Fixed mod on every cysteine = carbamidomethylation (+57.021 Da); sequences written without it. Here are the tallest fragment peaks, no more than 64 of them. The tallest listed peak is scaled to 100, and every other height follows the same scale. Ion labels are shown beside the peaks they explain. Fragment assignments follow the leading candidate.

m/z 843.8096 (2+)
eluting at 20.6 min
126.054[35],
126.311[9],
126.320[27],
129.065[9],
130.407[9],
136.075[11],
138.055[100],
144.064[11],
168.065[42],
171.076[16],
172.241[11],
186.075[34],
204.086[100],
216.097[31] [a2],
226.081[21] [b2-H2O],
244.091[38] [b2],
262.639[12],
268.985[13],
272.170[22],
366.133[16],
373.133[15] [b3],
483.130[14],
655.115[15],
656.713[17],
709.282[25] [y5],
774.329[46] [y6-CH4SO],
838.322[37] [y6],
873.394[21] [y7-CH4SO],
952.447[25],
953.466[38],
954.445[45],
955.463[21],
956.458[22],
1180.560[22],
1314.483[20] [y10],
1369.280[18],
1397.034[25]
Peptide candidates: {"NEEDDM(+15.99)VEM(+15.99)EEER": "90%"}
Mods: oxidation on M6 and oxidation on M9
Elemental formula: C63H99N17O33S2
Theoretical neutral mass: 1685.6033 Da
Precursor mass error: +0.8 ppm
Share of listed intensity explained: 26%
Bond coverage: 4 of 12
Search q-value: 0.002
Protein: Nucleobindin-2 (NUCB2, P80303)
Neutral mass: 1685.605 Da
Order taken from the database: N1-E2, D4-V7, M9-R13

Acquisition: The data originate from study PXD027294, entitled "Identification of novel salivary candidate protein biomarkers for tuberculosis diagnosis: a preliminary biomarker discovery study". The sample is from Homo sapiens. Recorded for this sample: material: saliva. Enzyme: trypsin. Spectra from Q Exactive, fragmentation method HCD.